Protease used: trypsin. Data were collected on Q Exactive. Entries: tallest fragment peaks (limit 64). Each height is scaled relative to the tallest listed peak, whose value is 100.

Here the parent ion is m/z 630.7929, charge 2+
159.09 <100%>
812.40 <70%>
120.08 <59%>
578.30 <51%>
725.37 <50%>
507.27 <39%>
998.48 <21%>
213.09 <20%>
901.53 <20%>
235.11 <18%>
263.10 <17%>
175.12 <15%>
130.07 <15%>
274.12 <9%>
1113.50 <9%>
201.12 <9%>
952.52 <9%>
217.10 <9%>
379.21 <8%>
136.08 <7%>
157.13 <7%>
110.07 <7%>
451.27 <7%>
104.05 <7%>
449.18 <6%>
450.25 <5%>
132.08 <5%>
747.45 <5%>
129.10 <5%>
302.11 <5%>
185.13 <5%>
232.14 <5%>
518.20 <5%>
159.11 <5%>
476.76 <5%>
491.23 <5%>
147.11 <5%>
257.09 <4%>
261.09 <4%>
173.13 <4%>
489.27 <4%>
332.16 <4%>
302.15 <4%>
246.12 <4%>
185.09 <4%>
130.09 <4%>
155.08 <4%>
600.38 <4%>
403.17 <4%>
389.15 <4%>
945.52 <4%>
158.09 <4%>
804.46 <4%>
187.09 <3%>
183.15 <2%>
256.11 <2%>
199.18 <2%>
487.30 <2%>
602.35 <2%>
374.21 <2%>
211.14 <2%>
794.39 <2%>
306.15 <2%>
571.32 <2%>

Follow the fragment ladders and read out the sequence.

Precursor (2+) at m/z 630.7929: neutral mass 1259.571 Da.

Take water plus a proton (19.018) as the start and read the y series from the C-terminus:
y1 175.12: +156.10 = R
y2 232.14: +57.02 = G
y3 379.21: +147.07 = F
y4 450.25: +71.04 = A
y5 507.27: +57.02 = G
y6 578.30: +71.03 = A
y7 725.37: +147.07 = F
y8 812.40: +87.03 = S
y9 998.48: +186.08 = W
y10 1113.50: +115.02 = D
Remaining mass between the last y ion and MH+: 147.08 = F

b series, read from the N-terminus, beginning at a proton (1.007):
b2 263.10: +262.09 = possibly D + F, or M + M (order not shown)
b3 449.18: +186.08 = W

The peptide assignment is FDWSFAGAFGR, for which the calculated mass is 1259.572 Da.

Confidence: 99%
Labelled peaks:
175.12,y1
232.14,y2
379.21,y3
450.25,y4
507.27,y5
578.30,y6
725.37,y7
812.40,y8
998.48,y9
1113.50,y10
263.10,b2
449.18,b3
158.09,y1-NH3
794.39,y8-H2O
491.23,y9-NH3++
518.20,b4-H2O
235.11,a2
246.12,internal WS-CO
256.11,internal WS-H2O
274.12,internal WS
302.11,internal DW
306.15,internal SFA
389.15,internal DWS
120.08,imm F
159.09,imm W